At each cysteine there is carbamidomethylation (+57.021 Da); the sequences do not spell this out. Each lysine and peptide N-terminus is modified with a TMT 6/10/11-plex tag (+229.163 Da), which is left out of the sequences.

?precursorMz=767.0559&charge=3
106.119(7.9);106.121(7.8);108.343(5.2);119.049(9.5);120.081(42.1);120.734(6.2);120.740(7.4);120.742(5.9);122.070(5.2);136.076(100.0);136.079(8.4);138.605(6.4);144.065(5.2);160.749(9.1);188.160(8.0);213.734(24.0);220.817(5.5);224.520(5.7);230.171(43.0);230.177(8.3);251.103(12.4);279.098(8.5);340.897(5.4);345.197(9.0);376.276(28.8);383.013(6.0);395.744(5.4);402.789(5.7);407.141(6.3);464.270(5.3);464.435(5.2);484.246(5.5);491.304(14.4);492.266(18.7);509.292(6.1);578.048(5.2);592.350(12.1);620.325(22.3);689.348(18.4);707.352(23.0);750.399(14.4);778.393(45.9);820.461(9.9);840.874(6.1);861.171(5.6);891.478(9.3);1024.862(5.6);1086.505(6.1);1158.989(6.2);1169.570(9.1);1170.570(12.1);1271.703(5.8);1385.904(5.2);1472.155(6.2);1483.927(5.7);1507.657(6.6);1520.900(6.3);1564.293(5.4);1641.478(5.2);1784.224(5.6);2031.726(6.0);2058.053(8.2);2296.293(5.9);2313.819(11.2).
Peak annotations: y1 (376.28); y2 (491.30); y3 (592.35); y5 (820.46); b1 (345.20); b2 (492.27); b3 (620.33); b4 (707.35); b5 (778.39); b6 (891.48); b8 (1169.57); b4-H2O (689.35); a2 (464.27); a5 (750.40); internal-YD-CO (251.10); internal-YD (279.10); Imm-F (120.08); Imm-Y (136.08); whole tag (230.17); b8 iso1 (1170.57)
Sequence: DFQSALYDYFIDTDK - 99%
PTMs: only the fixed ones
Formula: C101[13C]8H157N19[15N]2O33
Monoisotopic mass: 2298.1462 Da
Mass error: -0.1 ppm
Cleavages seen: 11 of 14
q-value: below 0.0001

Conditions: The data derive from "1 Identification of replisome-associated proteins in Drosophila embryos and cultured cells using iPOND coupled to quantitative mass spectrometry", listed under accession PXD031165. Taxon: Drosophila melanogaster. The sample: material: whole embryos; time: 3-5 h after egg laying (post-MZT); extract: iPOND streptavidin pull-down of EdU-labelled nascent chromatin; multiplexed conditions: EdU pulse and thymidine chase replicates. The sample was digested using trypsin. Dissociation method: HCD.